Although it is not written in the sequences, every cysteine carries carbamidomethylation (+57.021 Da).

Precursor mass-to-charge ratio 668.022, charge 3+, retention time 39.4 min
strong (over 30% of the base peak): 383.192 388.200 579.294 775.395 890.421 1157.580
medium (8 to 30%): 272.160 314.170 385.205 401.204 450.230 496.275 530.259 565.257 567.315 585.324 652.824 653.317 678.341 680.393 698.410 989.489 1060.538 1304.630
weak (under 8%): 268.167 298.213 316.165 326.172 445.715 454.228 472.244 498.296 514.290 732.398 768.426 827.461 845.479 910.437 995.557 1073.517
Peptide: SIAELAIFPAVDPLDSTSR (very strong)
Explained intensity: 90%; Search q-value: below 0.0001; From protein: ATP synthase subunit beta (atpD, Q1CX36); Position in protein: 343-361; Precursor neutral mass: 2001.044 Da
Peaks accounted for:
* 775.395 = y7
* 890.421 = y8
* 1157.580 = y11
* 388.200 = y7^2+
* 383.192 = b4-H2O
* 579.294 = y11^2+
* 565.257 = y5
* 567.315 = b6-H2O
* 585.324 = b6
* 450.230 = y4
* 989.489 = y9
* 678.341 = y6
* 314.170 = int IAE
* 652.824 = y12^2+
* 1060.538 = y10
* 698.410 = b7
* 385.205 = int AELA
* 496.275 = b5-H2O
* 680.393 = b7-H2O
* 401.204 = b4
* 272.160 = b3
* 268.167 = int PAV
* 845.479 = b8
* 514.290 = b5
* 995.557 = b10-H2O
* 445.715 = y8^2+
* 316.165 = int FPA
* 827.461 = b8-H2O
* 298.213 = int LAI
* 326.172 = int DPL

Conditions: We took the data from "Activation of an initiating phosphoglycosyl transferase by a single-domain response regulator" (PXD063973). Species: Myxococcus xanthus DK 1622. The sample: strain: DK1622 background; material: cells. Proteins were subjected to digestion with trypsin. Tandem mass spectra were obtained on Orbitrap Exploris 480 by means of HCD fragmentation.